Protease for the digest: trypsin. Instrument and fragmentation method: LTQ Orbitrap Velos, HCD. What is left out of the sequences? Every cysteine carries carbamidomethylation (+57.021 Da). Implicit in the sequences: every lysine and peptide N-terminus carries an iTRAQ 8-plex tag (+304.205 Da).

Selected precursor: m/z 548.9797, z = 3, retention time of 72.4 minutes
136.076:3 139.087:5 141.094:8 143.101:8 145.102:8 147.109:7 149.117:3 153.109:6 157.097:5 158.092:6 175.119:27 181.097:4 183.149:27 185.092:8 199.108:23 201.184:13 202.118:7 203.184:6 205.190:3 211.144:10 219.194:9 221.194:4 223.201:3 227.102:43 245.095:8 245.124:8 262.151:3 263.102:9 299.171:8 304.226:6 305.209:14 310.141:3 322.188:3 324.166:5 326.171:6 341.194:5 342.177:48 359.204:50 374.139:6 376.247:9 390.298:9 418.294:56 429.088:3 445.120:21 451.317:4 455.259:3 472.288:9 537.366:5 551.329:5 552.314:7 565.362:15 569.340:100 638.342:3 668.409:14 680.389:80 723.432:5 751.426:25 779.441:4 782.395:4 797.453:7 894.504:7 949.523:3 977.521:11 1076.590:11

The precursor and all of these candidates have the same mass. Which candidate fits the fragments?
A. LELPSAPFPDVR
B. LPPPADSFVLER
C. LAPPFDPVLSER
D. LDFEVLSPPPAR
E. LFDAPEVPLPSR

Final answer: E, LFDAPEVPLPSR. The counts of b and y ions that match are 2 for A, 2 for B, 2 for C, 3 for D and 14 for E.

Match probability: 99%
Ion assignments: y5 (569.340); b3 (680.389); b1 (418.294); y3 (359.204); y3-NH3 (342.177); internal PE (227.102); y1 (175.119); internal PL-CO (183.149); b4 (751.426); internal PE-CO (199.108); b2 (565.362); y6 (668.409); intact tag (305.209); b7 (1076.590); b6 (977.521); internal PL (211.144); a1 (390.298); y4 (472.288); internal FD (263.102); internal PS (185.092); y2-NH3 (245.124); y5-NH3 (552.314); y7 (797.453); y8 (894.504); y1-NH3 (158.092); internal PEV (326.171); y3-H2O (341.194); a4 (723.432); internal PS-CO (157.097); y5-H2O (551.329); a2 (537.366); y7-H2O (779.441); y4-NH3 (455.259); a6 (949.523); y2 (262.151)